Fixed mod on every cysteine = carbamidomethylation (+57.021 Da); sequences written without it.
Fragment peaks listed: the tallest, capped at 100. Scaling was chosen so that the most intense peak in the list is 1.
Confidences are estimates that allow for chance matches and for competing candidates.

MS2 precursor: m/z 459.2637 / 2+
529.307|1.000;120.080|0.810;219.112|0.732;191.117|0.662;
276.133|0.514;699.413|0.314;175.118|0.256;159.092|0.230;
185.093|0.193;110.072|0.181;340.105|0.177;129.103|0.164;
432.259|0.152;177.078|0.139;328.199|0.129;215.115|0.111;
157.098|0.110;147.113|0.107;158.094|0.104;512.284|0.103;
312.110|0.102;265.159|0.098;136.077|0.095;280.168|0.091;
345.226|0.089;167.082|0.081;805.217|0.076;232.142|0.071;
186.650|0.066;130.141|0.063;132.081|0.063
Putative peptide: AFGLPSIGR 99%
Modifications: none | Chemical formula: C42H68N12O11 | Error: -0.2 ppm | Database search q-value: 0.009 | Neutral mass: 916.513 Da
Peaks accounted for:
y5 529.307
immonium F 120.080
b2 219.112
a2 191.117
b3 276.133
y7 699.413
y1 175.118
internal PS 185.093
y4 432.259
y3-NH3 328.199
y2-NH3 215.115
internal PS-CO 157.098
y1-NH3 158.094
y5-NH3 512.284
y5++ 265.159
y3 345.226
internal PS-H2O 167.082
y2 232.142

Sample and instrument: The study's record names Rattus norvegicus and Clonorchis sinensis. Recorded for this sample: time: adult stage. The digest was prepared with trypsin. Note that the instrument was LTQ Orbitrap Elite.